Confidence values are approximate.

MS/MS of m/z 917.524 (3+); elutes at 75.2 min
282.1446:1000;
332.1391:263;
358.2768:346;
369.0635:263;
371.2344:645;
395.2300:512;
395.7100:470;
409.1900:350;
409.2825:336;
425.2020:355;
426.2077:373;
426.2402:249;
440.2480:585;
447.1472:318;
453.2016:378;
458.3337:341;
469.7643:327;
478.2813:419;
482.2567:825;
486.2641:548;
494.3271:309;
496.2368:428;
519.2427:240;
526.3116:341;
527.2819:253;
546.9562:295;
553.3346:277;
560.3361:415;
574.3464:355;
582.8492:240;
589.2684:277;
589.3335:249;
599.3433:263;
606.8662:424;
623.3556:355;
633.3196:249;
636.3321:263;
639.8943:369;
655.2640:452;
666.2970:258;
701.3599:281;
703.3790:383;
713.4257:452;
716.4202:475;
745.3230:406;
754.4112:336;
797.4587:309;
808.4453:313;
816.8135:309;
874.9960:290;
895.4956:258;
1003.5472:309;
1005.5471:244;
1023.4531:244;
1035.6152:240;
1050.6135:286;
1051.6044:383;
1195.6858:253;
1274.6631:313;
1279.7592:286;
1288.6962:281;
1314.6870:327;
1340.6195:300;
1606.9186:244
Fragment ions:
b2-NH3: 282.1446
y3: 371.2344
b3-NH3: 395.2300
int(PGTAL): 440.2480
b4-NH3: 482.2567
y4: 486.2641
y5: 599.3433
b6-NH3: 636.3321
b7: 754.4112
y9: 1003.5472
b10: 1051.6044
Proposed sequence: (cam)-QLLSPGTALILLEAQAASGFLLDPVR
Confidence: uncertain
Precursor neutral mass: 2749.550 Da

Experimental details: organism=Homo sapiens. Sample conditions: strain: FreeStyle 293-F; material: cells; treatment: biotinylated GCGR antagonist; dose: 1 µM; time: 10 min. Cleaved with trypsin.